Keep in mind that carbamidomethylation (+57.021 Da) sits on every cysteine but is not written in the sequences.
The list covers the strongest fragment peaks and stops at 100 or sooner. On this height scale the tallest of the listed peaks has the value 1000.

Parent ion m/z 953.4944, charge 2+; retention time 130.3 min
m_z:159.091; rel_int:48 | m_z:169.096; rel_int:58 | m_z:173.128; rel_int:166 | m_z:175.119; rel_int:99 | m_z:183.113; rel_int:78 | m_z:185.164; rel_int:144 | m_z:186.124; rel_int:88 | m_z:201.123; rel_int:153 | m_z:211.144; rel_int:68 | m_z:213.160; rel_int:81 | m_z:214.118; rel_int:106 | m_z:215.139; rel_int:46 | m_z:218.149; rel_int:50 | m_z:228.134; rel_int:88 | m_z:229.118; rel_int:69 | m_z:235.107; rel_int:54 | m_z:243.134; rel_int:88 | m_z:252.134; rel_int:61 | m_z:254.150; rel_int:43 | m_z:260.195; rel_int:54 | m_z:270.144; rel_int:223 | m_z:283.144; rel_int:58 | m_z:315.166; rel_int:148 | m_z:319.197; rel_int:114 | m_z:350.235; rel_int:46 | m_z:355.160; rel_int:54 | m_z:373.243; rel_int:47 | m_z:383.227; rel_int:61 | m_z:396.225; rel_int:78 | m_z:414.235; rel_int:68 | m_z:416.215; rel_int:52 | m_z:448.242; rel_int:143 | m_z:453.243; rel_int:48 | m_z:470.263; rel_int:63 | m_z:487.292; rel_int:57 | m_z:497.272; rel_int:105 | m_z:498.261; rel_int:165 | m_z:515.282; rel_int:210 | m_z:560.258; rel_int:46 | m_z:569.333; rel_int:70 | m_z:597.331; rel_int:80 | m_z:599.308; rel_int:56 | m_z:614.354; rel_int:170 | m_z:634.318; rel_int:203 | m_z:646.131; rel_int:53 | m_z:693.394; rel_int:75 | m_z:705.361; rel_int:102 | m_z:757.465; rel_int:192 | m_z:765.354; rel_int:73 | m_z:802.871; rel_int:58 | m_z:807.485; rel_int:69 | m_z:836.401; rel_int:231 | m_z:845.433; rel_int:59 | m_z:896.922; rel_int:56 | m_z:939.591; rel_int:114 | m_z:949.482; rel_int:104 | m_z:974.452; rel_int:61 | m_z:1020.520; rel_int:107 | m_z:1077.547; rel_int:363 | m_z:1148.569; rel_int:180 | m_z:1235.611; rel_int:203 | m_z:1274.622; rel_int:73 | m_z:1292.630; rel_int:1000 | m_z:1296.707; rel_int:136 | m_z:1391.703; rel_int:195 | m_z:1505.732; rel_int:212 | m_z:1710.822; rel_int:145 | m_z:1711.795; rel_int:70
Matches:
- VTSLNVGSAGAIAMWETAK - 0.99
Formula: C83H136N22O27S; Calculated mass: 1904.9666 Da; Error: +4.0 ppm; Share of listed intensity explained: 66%; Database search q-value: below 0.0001; Protein: rRNA methylase (tsnR, O67731); Location: 219-237; Observed mass: 1904.974 Da; Order not shown by the fragments: V1-T2, S3-L4, A18-K19
Fragment assignments: 159.091 [Imm-W], 173.128 [a2], 183.113 [b2-18], 186.124 [internal-NV-28], 201.123 [b2], 214.118 [internal-NV], 218.149 [y2], 228.134 [internal-LN], 270.144 [b3-18], 315.166 [internal-SLN], 319.197 [y3], 383.227 [b4-18], 414.235 [internal-SLNV], 416.215 [internal-TSLN], 448.242 [y4], 497.272 [b5-18], 498.261 [b5-17], 515.282 [b5], 597.331 [b6-17], 614.354 [b6], 634.318 [y5], 765.354 [y6], 836.401 [y7], 949.482 [y8], 1020.520 [y9], 1077.547 [y10], 1148.569 [y11], 1235.611 [y12], 1274.622 [y13-18], 1292.630 [y13], 1391.703 [y14], 1505.732 [y15]

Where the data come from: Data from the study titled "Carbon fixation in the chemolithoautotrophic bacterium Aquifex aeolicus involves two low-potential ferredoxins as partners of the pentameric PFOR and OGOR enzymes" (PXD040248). The sample was sourced from Aquifex aeolicus. Shotgun proteomic profiling of the chemolithoautotrophic hyperthermophile Aquifex aeolicus grown on hydrogen, thiosulfate and CO2, to check which carbon fixation enzymes (reverse TCA cycle, putative Wood-Ljungdahl-like pathway) are produced. These two runs are duplicate total-protein extracts prepared with the S-Trap method; there is no experimental contrast. The enzyme used for digestion was trypsin. The spectra come from Q Exactive, and fragmentation was by HCD.